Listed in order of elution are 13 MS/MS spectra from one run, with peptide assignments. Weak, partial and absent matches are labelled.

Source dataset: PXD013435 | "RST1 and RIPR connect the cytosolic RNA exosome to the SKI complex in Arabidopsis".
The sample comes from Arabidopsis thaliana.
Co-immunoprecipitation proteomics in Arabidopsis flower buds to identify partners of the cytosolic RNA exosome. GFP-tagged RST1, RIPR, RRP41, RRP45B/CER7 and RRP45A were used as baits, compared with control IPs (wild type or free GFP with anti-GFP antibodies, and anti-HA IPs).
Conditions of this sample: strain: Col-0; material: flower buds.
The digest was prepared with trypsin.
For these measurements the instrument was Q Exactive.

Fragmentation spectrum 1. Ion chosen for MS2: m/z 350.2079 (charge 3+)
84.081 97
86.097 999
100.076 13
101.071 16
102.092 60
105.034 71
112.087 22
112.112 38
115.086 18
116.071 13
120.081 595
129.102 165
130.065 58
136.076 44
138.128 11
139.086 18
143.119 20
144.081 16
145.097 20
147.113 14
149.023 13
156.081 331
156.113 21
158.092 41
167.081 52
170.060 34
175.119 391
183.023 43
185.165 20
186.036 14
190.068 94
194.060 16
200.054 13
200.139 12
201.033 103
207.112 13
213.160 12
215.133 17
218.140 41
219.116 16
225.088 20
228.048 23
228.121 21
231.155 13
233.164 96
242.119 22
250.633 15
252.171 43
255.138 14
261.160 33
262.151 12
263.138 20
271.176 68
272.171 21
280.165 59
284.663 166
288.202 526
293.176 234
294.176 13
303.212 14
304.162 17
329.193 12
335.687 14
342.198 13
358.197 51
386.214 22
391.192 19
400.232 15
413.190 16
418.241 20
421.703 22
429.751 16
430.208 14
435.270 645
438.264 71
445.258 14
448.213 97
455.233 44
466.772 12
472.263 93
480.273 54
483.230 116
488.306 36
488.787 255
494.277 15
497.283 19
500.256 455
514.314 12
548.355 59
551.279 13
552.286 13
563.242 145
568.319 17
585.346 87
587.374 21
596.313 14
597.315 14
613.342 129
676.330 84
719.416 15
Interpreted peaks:
m/z 175.119: y(1)
m/z 288.202: y(2)
m/z 435.270: y(3)
m/z 218.140: y(3)(2+)
m/z 548.355: y(4)
m/z 719.416: y(6)
m/z 438.264: y(7)(2+)
m/z 488.787: y(8)(2+)
m/z 329.193: b(3)
m/z 386.214: b(4)
m/z 500.256: b(5)
m/z 250.633: b(5)(2+)
m/z 613.342: b(6)
m/z 158.092: y(1)-NH3
m/z 271.176: y(2)-NH3
m/z 418.241: y(3)-NH3
m/z 429.751: y(7)-NH3(2+)
m/z 480.273: y(8)-NH3(2+)
m/z 483.230: b(5)-NH3
m/z 242.119: b(5)-NH3(2+)
m/z 596.313: b(6)-NH3
m/z 145.097: a(2)
m/z 472.263: a(5)
m/z 585.346: a(6)
m/z 233.164: internal IF-CO
m/z 261.160: internal IF
m/z 86.097: Imm-L/I
m/z 112.087: Imm-R-NH3
m/z 120.081: Imm-F
m/z 597.315: b(6)-NH3 isotope
Candidate sequences:
- ATRGNIFIR via the M+1 peak (near certain, 99%)
Molecular formula: C46H78N16O12

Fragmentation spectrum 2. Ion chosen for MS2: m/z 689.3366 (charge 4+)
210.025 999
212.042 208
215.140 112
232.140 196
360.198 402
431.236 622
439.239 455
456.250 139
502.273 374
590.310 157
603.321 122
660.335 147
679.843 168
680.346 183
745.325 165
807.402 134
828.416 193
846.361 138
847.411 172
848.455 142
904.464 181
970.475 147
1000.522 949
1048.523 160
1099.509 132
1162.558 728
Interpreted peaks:
m/z 232.140: y(2)
m/z 360.198: y(4)
m/z 431.236: y(5)
m/z 502.273: y(6)
m/z 603.321: y(7)
m/z 1000.522: y(12)
m/z 970.475: b(9)
m/z 1099.509: b(10)
Candidate sequences:
- GPTPRPSNYEEDGGPAKPTAAGTAAGAGR via the M+1 peak (very likely, 90%)
Molecular formula: C115H181N37O42

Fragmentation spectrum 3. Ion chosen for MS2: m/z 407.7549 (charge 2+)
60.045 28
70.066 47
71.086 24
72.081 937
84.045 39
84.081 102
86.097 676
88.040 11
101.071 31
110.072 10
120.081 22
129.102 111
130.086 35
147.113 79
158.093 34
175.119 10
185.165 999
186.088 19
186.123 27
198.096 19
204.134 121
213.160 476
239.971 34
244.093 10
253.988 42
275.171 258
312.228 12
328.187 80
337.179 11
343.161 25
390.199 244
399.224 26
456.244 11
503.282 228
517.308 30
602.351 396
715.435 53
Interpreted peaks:
m/z 147.113: y(1)
m/z 204.134: y(2)
m/z 275.171: y(3)
m/z 390.199: y(4)
m/z 503.282: y(5)
m/z 602.351: y(6)
m/z 715.435: y(7)
m/z 213.160: b(2)
m/z 312.228: b(3)
m/z 129.102: y(1)-H2O
m/z 130.086: y(1)-NH3
m/z 186.123: y(2)-H2O
m/z 185.165: a(2)
m/z 244.093: internal DAG
m/z 328.187: internal VID
m/z 399.224: internal VIDA
m/z 72.081: Imm-V
m/z 84.081: Imm-K-NH3
m/z 86.097: Imm-L/I
m/z 88.040: Imm-D
Candidate sequences:
- VLVIDAGK (near certain, 98%)
Molecular formula: C37H67N9O11

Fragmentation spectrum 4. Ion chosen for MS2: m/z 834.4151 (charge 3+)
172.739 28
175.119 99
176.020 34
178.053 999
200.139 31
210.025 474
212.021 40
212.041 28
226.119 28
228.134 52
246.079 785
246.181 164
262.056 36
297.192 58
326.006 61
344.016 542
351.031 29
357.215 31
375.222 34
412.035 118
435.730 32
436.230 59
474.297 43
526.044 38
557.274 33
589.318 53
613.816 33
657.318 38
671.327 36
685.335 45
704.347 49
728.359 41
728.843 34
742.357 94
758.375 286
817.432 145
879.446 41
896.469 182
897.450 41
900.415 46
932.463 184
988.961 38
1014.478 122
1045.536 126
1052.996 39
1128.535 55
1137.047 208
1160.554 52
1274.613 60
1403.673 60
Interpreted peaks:
m/z 246.181: y(2)
m/z 375.222: y(3)
m/z 474.297: y(4)
m/z 589.318: y(5)
m/z 704.347: y(6)
m/z 817.432: y(7)
m/z 932.463: y(8)
m/z 1045.536: y(9)
m/z 1160.554: y(10)
m/z 1274.613: y(11)
m/z 1403.673: y(12)
m/z 988.961: y(17)(2+)
m/z 1052.996: y(18)(2+)
m/z 1137.047: y(20)(2+)
m/z 758.375: y(20)(3+)
m/z 228.134: b(3)
m/z 613.816: b(12)(2+)
m/z 728.359: b(14)(2+)
m/z 357.215: y(3)-H2O
m/z 1128.535: y(20)-NH3(2+)
m/z 200.139: a(3)
m/z 297.192: internal PAK
m/z 557.274: internal PAKEM
m/z 685.335: internal PAKEMQ
Candidate sequences:
- AGVPAKEMQGKENDIDLDDVEVK via the M+1 peak (near certain, 99%)
Molecular formula: C105H174N28O40S

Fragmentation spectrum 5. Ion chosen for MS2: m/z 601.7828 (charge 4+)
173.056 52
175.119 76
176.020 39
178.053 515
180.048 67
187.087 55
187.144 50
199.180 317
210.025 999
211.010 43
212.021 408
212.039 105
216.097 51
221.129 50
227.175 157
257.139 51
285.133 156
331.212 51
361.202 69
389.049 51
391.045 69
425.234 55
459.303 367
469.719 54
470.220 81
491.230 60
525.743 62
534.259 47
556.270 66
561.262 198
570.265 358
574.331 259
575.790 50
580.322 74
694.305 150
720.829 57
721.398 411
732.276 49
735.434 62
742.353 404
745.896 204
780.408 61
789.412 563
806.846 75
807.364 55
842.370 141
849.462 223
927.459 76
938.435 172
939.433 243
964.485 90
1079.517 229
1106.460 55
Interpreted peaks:
m/z 459.303: y(4)
m/z 574.331: y(5)
m/z 721.398: y(6)
m/z 361.202: y(6)(2+)
m/z 849.462: y(8)
m/z 425.234: y(8)(2+)
m/z 964.485: y(9)
m/z 1079.517: y(10)
m/z 285.133: b(2)
m/z 491.230: b(10)(2+)
m/z 570.265: b(12)(2+)
m/z 720.829: b(14)(2+)
m/z 806.846: b(16)(2+)
m/z 842.370: b(17)(2+)
m/z 525.743: b(11)-H2O(2+)
m/z 561.262: b(12)-H2O(2+)
m/z 257.139: a(2)
m/z 216.097: internal GSA
Candidate sequences:
- HFKPQGGN[Deamidated]GGSAWDDGAFDGVRK (very likely, 85%)
Molecular formula: C105H150N32O34

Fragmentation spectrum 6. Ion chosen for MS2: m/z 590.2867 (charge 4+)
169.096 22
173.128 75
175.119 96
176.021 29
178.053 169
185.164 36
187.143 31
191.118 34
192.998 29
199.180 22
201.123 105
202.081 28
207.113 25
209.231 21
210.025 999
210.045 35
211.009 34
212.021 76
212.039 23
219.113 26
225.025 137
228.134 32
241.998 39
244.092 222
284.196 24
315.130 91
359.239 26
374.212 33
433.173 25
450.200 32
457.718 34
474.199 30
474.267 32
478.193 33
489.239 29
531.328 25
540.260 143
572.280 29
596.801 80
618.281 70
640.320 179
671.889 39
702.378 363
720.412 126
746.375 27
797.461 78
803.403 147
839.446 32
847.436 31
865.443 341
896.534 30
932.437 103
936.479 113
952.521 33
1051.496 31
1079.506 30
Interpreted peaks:
m/z 175.119: y(1)
m/z 374.212: y(3)
m/z 489.239: y(4)
m/z 618.281: y(5)
m/z 746.375: y(6)
m/z 803.403: y(7)
m/z 932.437: y(8)
m/z 1079.506: y(9)
m/z 540.260: y(9)(2+)
m/z 596.801: y(10)(2+)
m/z 640.320: y(11)(2+)
m/z 202.081: b(2)
m/z 457.718: y(8)-H2O(2+)
m/z 315.130: internal DAQ
Candidate sequences:
- NSFKEDENLSLFEGKEDAQR via the M+2 peak (very likely, 95%)
Molecular formula: C100H154N28O38

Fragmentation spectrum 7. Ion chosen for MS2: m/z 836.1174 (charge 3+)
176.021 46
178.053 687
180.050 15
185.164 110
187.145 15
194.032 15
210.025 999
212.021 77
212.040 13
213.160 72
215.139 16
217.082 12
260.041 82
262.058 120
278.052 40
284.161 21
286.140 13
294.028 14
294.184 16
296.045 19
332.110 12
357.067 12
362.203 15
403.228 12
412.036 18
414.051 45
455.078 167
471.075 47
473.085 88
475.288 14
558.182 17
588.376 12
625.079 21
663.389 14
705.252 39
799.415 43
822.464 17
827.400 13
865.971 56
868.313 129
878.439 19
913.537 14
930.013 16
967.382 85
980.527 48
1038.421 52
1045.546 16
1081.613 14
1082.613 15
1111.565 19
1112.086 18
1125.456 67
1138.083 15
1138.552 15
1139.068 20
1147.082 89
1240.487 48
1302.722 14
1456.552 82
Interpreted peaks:
m/z 362.203: y(3)
m/z 475.288: y(4)
m/z 588.376: y(5)
m/z 1302.722: y(11)
m/z 822.464: y(14)(2+)
m/z 865.971: y(15)(2+)
m/z 930.013: y(16)(2+)
m/z 980.527: y(17)(2+)
m/z 1111.565: y(19)(2+)
m/z 1147.082: y(20)(2+)
m/z 213.160: b(2)
m/z 1045.546: y(18)-NH3(2+)
m/z 1138.083: y(20)-H2O(2+)
m/z 1138.552: y(20)-NH3(2+)
m/z 185.164: a(2)
Candidate sequences:
- LVADFTQSLNNAEEEKKLLSQK via the M+1 peak (very likely, 90%)
Molecular formula: C109H181N29O38

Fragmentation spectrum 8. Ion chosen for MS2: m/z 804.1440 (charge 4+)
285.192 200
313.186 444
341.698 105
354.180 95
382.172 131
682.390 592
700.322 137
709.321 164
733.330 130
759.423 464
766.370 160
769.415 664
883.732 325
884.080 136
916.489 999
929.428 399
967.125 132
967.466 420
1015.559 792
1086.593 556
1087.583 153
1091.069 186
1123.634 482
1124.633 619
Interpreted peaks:
m/z 682.390: y(6)
m/z 341.698: y(6)(2+)
m/z 769.415: y(7)
m/z 916.489: y(8)
m/z 1015.559: y(9)
m/z 1086.593: y(10)
m/z 929.428: y(24)(3+)
m/z 967.125: y(25)(3+)
m/z 313.186: b(4)
m/z 709.321: b(19)(3+)
m/z 285.192: a(4)
m/z 967.466: y(25)(3+) isotope
Candidate sequences:
- GAALLHEEGAREVYAC[Carbamidomethyl]C[Carbamidomethyl]THAVFSPPAIER via the M+2 peak (very likely, 90%)
Molecular formula: C139H215N41O43S2

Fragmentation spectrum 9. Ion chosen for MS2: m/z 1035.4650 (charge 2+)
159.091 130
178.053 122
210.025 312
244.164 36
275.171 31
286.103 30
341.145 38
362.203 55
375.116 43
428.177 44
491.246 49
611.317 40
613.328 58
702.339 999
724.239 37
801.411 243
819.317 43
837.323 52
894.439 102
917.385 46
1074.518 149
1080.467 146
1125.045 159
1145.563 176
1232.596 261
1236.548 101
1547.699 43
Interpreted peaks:
m/z 275.171: y(3)
m/z 362.203: y(4)
m/z 491.246: y(5)
m/z 702.339: y(7)
m/z 801.411: y(8)
m/z 1074.518: y(10)
m/z 1145.563: y(11)
m/z 1232.596: y(12)
m/z 375.116: b(4)
m/z 724.239: b(7)
m/z 837.323: b(8)
m/z 819.317: b(8)-H2O
m/z 341.145: internal PNE
m/z 428.177: internal PNES
Candidate sequences:
- GSDDFSDLSAC[Carbamidomethyl]IVPNESAGK via the M+1 peak (near certain, 99%)
Molecular formula: C85H133N23O35S

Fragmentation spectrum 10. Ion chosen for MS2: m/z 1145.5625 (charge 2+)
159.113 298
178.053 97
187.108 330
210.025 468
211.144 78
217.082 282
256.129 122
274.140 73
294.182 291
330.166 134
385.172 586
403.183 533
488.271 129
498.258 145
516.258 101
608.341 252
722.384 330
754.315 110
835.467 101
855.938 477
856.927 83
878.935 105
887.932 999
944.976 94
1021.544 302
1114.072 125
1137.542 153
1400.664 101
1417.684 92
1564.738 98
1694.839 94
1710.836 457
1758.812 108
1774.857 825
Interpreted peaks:
m/z 294.182: y(2)
m/z 608.341: y(5)
m/z 722.384: y(6)
m/z 835.467: y(7)
m/z 1021.544: y(8)
m/z 1417.684: y(11)
m/z 1564.738: y(12)
m/z 1774.857: y(14)
m/z 887.932: y(14)(2+)
m/z 187.108: b(2)
m/z 274.140: b(3)
m/z 403.183: b(4)
m/z 1400.664: y(11)-NH3
m/z 855.938: y(14)-CH4SO(2+)
m/z 878.935: y(14)-H2O(2+)
m/z 256.129: b(3)-H2O
m/z 385.172: b(4)-H2O
m/z 498.258: b(5)-H2O
m/z 159.113: a(2)
m/z 211.144: internal LP
m/z 217.082: internal SE
m/z 330.166: internal SEL
m/z 754.315: internal PIM[Oxidation]H[Oxidation]QD
Candidate sequences:
- SVSELPIM[Oxidation]H[Oxidation]QDWLNGKEFK (likely, 70%)

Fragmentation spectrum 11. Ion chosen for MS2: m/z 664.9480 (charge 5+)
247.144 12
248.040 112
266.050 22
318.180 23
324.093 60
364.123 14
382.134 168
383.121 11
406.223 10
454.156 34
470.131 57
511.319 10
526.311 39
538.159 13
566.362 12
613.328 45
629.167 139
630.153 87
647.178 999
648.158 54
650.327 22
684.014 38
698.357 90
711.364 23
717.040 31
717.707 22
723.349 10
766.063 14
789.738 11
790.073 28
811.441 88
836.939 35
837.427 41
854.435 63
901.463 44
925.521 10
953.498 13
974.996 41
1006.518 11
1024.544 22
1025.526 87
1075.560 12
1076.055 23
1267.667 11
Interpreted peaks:
m/z 526.311: y(5)
m/z 698.357: y(7)
m/z 811.441: y(8)
m/z 406.223: y(8)(2+)
m/z 1267.667: y(13)
m/z 836.939: y(16)(2+)
m/z 901.463: y(17)(2+)
m/z 974.996: y(18)(2+)
m/z 650.327: y(18)(3+)
m/z 1025.526: y(19)(2+)
m/z 684.014: y(19)(3+)
m/z 717.040: y(20)(3+)
m/z 766.063: y(21)(3+)
m/z 789.738: y(22)(3+)
m/z 511.319: b(5)
m/z 854.435: b(9)
m/z 953.498: b(10)
m/z 1024.544: b(11)
m/z 1006.518: b(11)-H2O
m/z 318.180: internal VAF
m/z 790.073: y(22)(3+) isotope
Candidate sequences:
- ILVGQGNDGVAFVTFEYNKGSQAILGDGHGKK via the M+1 peak (very likely, 90%)
Molecular formula: C148H231N41O46

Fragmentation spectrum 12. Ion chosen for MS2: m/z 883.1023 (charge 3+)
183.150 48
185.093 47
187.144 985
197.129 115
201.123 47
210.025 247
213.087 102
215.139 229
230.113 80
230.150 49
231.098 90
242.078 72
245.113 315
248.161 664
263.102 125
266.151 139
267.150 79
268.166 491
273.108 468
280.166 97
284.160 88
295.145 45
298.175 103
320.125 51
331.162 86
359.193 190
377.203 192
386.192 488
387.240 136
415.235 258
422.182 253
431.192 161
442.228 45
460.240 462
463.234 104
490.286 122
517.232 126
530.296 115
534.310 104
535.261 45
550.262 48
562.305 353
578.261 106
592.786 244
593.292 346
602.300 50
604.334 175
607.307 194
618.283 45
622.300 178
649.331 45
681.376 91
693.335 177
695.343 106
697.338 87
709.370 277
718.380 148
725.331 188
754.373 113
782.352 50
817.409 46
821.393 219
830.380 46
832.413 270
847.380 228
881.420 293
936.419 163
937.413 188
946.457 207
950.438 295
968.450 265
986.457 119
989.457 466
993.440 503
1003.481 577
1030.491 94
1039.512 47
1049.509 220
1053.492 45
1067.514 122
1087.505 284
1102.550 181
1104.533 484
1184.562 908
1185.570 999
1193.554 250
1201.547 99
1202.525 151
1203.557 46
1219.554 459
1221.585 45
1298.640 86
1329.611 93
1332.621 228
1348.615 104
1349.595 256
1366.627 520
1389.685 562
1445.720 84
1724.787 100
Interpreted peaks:
m/z 248.161: y(2)
m/z 377.203: y(3)
m/z 490.286: y(4)
m/z 604.334: y(5)
m/z 718.380: y(6)
m/z 832.413: y(7)
m/z 946.457: y(8)
m/z 1003.481: y(9)
m/z 1104.533: y(10)
m/z 1219.554: y(11)
m/z 1366.627: y(12)
m/z 1724.787: y(16)
m/z 936.419: y(17)(2+)
m/z 215.139: b(2)
m/z 230.150: y(2)-H2O
m/z 359.193: y(3)-H2O
m/z 986.457: y(9)-NH3
m/z 1087.505: y(10)-NH3
m/z 1201.547: y(11)-H2O
m/z 1202.525: y(11)-NH3
m/z 1348.615: y(12)-H2O
m/z 1349.595: y(12)-NH3
m/z 197.129: b(2)-H2O
m/z 187.144: a(2)
m/z 268.166: internal PAV
m/z 320.125: internal FGD
m/z 415.235: internal PAVF
m/z 562.305: internal PAVFF
m/z 709.370: internal PAVFFF
Candidate sequences:
- TIPAVFFFGDSVFDTGNNNNLETK (very likely, 90%)
Molecular formula: C120H175N29O39

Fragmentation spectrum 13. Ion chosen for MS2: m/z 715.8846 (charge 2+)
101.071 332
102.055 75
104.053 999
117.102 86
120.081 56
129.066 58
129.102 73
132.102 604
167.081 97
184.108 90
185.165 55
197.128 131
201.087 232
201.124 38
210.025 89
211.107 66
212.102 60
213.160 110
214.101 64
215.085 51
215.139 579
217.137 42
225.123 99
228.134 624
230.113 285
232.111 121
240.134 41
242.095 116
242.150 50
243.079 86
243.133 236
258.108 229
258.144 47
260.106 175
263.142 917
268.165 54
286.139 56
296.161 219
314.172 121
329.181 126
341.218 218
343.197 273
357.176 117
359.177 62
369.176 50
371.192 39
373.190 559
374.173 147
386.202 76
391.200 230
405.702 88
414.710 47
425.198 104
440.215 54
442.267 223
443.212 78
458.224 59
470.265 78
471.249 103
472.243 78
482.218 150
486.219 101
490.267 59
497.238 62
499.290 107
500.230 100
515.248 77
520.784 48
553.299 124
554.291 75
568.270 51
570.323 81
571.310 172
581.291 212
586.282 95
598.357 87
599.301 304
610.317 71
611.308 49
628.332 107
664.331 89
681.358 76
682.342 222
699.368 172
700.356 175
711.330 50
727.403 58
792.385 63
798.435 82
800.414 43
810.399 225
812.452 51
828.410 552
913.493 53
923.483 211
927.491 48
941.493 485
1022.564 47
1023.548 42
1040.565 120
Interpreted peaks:
m/z 132.102: y(1)
m/z 263.142: y(2)
m/z 391.200: y(3)
m/z 490.267: y(4)
m/z 243.133: b(2)
m/z 314.172: b(3)
m/z 443.212: b(4)
m/z 500.230: b(5)
m/z 599.301: b(6)
m/z 700.356: b(7)
m/z 828.410: b(8)
m/z 941.493: b(9)
m/z 1040.565: b(10)
m/z 373.190: y(3)-H2O
m/z 374.173: y(3)-NH3
m/z 225.123: b(2)-H2O
m/z 296.161: b(3)-H2O
m/z 425.198: b(4)-H2O
m/z 581.291: b(6)-H2O
m/z 682.342: b(7)-H2O
m/z 810.399: b(8)-H2O
m/z 923.483: b(9)-H2O
m/z 102.055: a(1)
m/z 215.139: a(2)
m/z 472.243: a(5)
m/z 571.310: a(6)
m/z 800.414: a(8)
m/z 913.493: a(9)
m/z 185.165: internal IV-CO
m/z 201.087: internal AE
m/z 201.124: internal VT
m/z 212.102: internal TQ-H2O
m/z 213.160: internal IV
m/z 228.134: internal VQ
m/z 230.113: internal TQ
m/z 232.111: internal QM-CO
m/z 240.134: internal GVT-H2O
m/z 242.150: internal QI
m/z 258.108: internal AEG
m/z 258.144: internal GVT
m/z 260.106: internal QM
m/z 286.139: internal EGV
m/z 329.181: internal VTQ
m/z 341.218: internal QIV
m/z 343.197: internal TQI
m/z 357.176: internal AEGV
m/z 359.177: internal VQM
m/z 371.192: internal IAEG
m/z 386.202: internal GVTQ
m/z 442.267: internal VTQI
m/z 101.071: Imm-Q
m/z 104.053: Imm-M
Candidate sequences:
- EIAEGVTQIVQML (near certain, 99%)
Molecular formula: C62H107N15O21S
Specificity: one end was not made by the enzyme